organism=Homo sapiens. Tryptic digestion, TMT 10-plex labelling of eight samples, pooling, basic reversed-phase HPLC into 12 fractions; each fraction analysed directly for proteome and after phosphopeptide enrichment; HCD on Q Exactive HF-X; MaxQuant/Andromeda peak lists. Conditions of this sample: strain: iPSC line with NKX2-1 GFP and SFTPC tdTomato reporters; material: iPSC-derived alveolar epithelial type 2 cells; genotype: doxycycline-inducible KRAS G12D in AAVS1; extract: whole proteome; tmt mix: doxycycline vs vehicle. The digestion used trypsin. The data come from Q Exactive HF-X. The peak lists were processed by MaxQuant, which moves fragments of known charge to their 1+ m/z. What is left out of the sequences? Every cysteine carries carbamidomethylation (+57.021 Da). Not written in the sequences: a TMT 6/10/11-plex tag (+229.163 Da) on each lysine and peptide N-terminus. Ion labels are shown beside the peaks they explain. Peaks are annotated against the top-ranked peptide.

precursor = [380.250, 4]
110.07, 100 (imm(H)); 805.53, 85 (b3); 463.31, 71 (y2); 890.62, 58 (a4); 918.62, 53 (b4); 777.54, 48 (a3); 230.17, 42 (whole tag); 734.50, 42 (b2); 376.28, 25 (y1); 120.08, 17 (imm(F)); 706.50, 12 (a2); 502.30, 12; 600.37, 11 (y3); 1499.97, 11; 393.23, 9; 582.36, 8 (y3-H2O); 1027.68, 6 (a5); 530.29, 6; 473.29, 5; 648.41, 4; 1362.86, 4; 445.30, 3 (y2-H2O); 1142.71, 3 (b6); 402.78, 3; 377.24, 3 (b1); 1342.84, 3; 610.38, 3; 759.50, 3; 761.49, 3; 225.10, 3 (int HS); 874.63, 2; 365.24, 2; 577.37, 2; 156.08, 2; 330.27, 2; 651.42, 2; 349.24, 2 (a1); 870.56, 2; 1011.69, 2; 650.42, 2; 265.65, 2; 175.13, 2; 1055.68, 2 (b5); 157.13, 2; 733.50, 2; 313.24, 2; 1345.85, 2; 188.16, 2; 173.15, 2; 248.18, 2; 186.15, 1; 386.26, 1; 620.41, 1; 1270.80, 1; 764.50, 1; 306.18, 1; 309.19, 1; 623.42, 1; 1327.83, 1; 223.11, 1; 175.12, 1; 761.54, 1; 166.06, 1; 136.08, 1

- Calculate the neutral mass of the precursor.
  Multiplying (m/z − 1.00728) by 4 gives a neutral mass of 1516.971 Da.

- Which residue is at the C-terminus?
  Residue: lysine (K).

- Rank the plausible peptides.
  1. FKALHSK, 99%

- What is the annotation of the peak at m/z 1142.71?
  The peak at m/z 1142.71 is the ion b6, which here means the first 6 residues (FKALHS), charge 1+.

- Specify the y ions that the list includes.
  y1, y2 and y3.